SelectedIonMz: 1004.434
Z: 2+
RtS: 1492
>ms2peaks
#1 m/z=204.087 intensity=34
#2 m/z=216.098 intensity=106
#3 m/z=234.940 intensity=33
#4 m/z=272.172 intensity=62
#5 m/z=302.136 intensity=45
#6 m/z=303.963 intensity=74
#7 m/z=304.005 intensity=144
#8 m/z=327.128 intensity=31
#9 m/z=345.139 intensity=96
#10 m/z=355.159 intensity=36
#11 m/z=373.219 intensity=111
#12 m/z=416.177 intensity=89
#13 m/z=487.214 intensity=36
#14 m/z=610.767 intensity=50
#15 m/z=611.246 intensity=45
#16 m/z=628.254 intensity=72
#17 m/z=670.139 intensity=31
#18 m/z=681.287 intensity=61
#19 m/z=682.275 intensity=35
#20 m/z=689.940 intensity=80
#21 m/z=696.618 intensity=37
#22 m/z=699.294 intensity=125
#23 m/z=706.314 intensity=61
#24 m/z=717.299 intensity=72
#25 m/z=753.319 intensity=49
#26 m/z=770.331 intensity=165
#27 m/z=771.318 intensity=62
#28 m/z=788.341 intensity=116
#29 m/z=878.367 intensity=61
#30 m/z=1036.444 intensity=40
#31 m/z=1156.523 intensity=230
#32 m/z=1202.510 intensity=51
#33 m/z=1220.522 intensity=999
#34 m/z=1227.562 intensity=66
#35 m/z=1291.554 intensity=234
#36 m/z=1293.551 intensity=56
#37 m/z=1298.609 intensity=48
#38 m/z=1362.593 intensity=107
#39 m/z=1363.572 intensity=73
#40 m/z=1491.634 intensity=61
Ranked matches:
- SQEATEAAPSSAGDM(ox)ADTPR	0.99
Molecular formula: C78H126N24O36S
Calculated mass: 2006.8487 Da
Intensity explained: 78%
Ions assigned:
* 216.098 = b2+
* 272.172 = y2+
* 302.136 = internal-EAT
* 327.128 = b3-H2O+
* 345.139 = b3+
* 373.219 = y3+
* 416.177 = b4+
* 610.767 = y12++
* 628.254 = b6-H2O+
* 699.294 = b7-H2O+
* 706.314 = y6+
* 717.299 = b7+
* 770.331 = b8-H2O+
* 771.318 = b8-NH3+
* 788.341 = b8+
* 878.367 = y8+
* 1036.444 = y10+
* 1156.523 = y12-CH4SO+
* 1202.510 = y12-H2O+
* 1220.522 = y12+
* 1227.562 = y13-CH4SO+
* 1291.554 = y13+
* 1362.593 = y14+
* 1491.634 = y15+

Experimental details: The sample analysed here came from Bos taurus. Experimental condition: material: testes parenchyma. Proteolysis: trypsin. Run on Q Exactive, fragmented with HCD.